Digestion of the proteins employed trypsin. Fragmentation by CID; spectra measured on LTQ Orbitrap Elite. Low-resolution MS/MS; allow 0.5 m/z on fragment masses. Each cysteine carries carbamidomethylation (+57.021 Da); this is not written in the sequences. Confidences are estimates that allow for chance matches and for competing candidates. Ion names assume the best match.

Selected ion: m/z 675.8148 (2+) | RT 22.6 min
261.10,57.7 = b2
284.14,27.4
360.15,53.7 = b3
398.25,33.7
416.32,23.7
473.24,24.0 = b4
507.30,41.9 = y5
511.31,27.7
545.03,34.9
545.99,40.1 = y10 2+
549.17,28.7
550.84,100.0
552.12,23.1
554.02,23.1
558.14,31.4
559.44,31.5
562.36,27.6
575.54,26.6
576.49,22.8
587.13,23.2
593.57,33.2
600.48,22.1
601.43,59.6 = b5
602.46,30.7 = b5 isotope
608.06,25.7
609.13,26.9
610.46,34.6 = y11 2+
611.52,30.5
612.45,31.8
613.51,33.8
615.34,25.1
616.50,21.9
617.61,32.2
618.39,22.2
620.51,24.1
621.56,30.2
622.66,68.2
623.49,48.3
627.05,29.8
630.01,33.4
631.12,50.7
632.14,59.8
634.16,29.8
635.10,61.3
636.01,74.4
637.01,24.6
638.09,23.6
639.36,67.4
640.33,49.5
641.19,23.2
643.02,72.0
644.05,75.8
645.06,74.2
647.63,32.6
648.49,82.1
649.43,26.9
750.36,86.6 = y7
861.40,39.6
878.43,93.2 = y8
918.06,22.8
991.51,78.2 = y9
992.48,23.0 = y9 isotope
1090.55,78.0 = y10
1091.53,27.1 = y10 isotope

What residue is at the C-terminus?
It is lysine (K).

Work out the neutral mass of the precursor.
1349.615 Da, where the mass equals 2 times (m/z − 1.00728).

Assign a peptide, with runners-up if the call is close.
MEVLQNETGDSK
Reliability: 99%
Close rivals: -

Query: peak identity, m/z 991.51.
You are looking at y9 at m/z 991.51, which corresponds to the last 9 residues (LQNETGDSK), charge 1+.

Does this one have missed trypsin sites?
No.

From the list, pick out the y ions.
y5, y7, y8, y9, y10 and y11.

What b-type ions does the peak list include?
b2, b3, b4 and b5.